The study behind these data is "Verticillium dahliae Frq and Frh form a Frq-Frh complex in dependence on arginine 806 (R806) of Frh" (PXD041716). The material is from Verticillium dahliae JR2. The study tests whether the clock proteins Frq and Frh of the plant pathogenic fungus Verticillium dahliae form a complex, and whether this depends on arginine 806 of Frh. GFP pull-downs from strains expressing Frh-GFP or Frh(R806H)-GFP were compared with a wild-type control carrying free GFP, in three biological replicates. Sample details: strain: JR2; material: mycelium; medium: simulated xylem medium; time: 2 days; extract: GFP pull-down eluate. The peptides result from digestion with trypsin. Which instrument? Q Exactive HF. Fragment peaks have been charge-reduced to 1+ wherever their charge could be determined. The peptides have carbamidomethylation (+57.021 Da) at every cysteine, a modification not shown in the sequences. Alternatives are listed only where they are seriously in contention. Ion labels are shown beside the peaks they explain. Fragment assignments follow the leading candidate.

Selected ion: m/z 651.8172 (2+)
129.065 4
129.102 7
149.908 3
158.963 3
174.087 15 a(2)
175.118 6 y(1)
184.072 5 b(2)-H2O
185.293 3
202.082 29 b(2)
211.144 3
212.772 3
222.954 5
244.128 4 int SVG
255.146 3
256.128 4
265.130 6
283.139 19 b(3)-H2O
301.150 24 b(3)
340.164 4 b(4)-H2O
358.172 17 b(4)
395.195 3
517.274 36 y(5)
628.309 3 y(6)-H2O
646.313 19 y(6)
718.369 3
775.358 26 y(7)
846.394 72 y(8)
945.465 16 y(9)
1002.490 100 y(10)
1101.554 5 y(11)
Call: NSVGVAEEPTSGR
Match confidence: 0.99
Modifications: none; Chemical formula: C52H87N17O22; Theoretical neutral mass: 1301.6212 Da; Matched intensity: 89%; Backbone bonds with an ion: 8 of 12; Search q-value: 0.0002; Precursor neutral mass: 1301.620 Da